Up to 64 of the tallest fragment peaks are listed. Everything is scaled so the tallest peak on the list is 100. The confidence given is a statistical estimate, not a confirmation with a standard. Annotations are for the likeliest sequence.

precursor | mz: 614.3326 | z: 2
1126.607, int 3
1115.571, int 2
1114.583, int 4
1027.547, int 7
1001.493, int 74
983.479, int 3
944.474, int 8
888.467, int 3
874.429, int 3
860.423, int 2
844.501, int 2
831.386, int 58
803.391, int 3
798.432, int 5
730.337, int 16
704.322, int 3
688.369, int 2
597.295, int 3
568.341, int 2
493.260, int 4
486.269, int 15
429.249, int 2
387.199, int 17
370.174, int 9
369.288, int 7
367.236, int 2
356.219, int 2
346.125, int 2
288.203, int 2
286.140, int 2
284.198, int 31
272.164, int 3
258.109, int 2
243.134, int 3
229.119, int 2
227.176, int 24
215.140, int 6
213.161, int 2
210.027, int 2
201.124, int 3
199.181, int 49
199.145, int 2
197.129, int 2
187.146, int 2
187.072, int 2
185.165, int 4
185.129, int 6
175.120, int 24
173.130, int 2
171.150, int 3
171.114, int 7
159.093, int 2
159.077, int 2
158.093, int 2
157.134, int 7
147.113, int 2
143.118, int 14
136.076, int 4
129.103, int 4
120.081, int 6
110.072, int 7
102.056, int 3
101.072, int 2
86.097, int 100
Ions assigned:
175.120 y1
387.199 y3
486.269 y4
730.337 y6
831.386 y7
944.474 y8
1001.493 y9
1114.583 y10
227.176 b2
284.198 b3
158.093 y1-NH3
370.174 y3-NH3
983.479 y9-H2O
199.181 a2
143.118 LG-CO internal
171.114 LG internal
187.146 IT-CO internal
197.129 VP internal
201.124 EV-CO internal
215.140 IT internal
229.119 EV internal
346.125 TDE internal
86.097 imm(L/I)
102.056 imm(E)
Best match: LLGITDEVPDR
Conf.: near certain, 99%
Competing matches: -
PTMs: none | Formula: C53H90N14O19 | Error: -0.0 ppm | Matched intensity: 78% | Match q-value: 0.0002 | Source protein: NADH-quinone oxidoreductase subunit D (nqo3, A0ABY3Z3V3) | Location: 117-127 | Taxon: Streptomyces rimosus | Residues whose order the peaks leave open: D6-E7, P9-D10

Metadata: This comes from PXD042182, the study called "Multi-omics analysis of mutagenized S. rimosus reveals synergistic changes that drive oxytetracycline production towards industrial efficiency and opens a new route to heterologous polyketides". The sample was obtained from Streptomyces rimosus subsp. rimosus. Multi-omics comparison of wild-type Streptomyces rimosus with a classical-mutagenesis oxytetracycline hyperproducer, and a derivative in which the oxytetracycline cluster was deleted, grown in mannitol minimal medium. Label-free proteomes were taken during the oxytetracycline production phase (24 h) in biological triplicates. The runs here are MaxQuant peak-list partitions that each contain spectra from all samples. Sample conditions: material: cells. Cleavage enzyme: trypsin. Instrument = Q Exactive HF. The software merged each recognised isotope cluster into one peak at charge 1.